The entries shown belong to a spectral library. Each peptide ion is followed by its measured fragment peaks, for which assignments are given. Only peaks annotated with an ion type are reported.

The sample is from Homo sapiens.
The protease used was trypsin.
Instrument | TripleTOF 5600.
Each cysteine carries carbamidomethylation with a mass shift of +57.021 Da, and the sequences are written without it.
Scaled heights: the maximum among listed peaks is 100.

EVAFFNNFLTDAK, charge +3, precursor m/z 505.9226
120.084=100.00 = F immonium
147.111=26.49 = y_1
201.127=48.38 = a_2
218.148=53.66 = y_2
229.123=46.37 = b_2
300.156=36.75 = b_3
333.183=26.49 = y_3
434.220=40.52 = y_4
447.223=26.49 = b_4
547.305=84.60 = y_5
694.377=53.66 = y_6
708.335=49.97 = b_6
808.429=36.67 = y_7
905.437=33.47 = y_8-NH3
ID confidence: 0.99

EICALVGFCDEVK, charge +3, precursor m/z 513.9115
120.083=25.51 = F immonium
215.141=17.46 = a_2
225.121=9.51 = b_2-H2O
232.077=14.42 = internal CA
245.076=11.10 = internal DE
246.181=9.51 = y_2
357.215=17.43 = y_3-H2O
385.159=27.42 = b_3-H2O
403.164=17.59 = b_3
427.693=8.35 = y_7++
456.196=43.60 = b_4-H2O
474.200=59.77 = b_4
490.252=22.38 = y_4
504.179=14.42 = internal CDEV
569.282=16.00 = y_10++
650.287=100.00 = y_5
743.374=11.52 = b_7
797.346=32.18 = y_6
854.367=55.13 = y_7
953.425=42.94 = y_8
1066.529=11.28 = y_9
ID confidence: 0.99